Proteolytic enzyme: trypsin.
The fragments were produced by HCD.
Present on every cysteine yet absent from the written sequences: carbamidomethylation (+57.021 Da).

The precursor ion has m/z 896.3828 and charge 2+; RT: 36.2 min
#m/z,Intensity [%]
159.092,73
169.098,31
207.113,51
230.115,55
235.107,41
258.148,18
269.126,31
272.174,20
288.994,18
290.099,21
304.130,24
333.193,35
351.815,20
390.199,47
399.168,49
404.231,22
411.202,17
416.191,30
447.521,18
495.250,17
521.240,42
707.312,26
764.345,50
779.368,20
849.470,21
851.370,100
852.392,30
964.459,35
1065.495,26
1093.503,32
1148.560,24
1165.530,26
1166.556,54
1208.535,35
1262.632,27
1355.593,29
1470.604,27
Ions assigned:
390.199: y3
521.240: y4
707.312: y5
764.345: y6
851.370: y7
964.459: y8
1093.503: y9
1208.535: y10
1355.593: y11
1470.604: y12
235.107: b2
258.148: y2-H2O
304.130: b3-H2O
207.113: a2
290.099: internal SSD
159.092: Imm-W
Hits:
#1 FSSDFDELSGWMNEK, 99%
Modifications: none; Molecular formula: C79H110N18O28S; Theoretical neutral mass: 1790.7458 Da; Precursor mass error: +2.9 ppm; Share of listed intensity explained: 52%; Cleavages seen: 11 of 14; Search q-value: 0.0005; Observed mass: 1790.751 Da